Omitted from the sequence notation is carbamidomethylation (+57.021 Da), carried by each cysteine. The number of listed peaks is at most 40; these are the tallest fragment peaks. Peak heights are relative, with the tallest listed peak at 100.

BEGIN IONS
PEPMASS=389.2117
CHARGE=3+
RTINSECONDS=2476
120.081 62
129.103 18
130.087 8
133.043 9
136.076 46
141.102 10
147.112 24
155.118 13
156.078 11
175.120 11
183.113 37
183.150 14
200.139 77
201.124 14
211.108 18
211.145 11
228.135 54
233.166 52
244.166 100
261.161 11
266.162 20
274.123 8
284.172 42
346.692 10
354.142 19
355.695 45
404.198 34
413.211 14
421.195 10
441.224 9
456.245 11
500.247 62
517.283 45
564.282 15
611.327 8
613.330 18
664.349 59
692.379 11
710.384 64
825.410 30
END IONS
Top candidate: LNIDPLSEHK, probability 99%
Explained intensity: 56% | Bond coverage: 8 of 9 | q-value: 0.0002 | Neutral mass: 1164.613 Da | Residues the ladder does not order: L1-N2
Assignments: a2 at 200.139, y6 at 710.384, y4 at 500.247, b2 at 228.135, y6++ at 355.695, y2 at 284.172, int LS-H2O at 183.113, y7 at 825.410, y1 at 147.112, y2-H2O at 266.162, int SEH at 354.142, b2-NH3 at 211.108, y5 at 613.330, y1-H2O at 129.103, int PLSEH at 564.282, int LS at 201.124, int PL-CO at 183.150, y3 at 413.211, b4 at 456.245, int PL at 211.145, y6-H2O at 692.379, y6-H2O++ at 346.692, y1-NH3 at 130.087

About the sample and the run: The proteins were cleaved with trypsin. Measured on Q Exactive HF.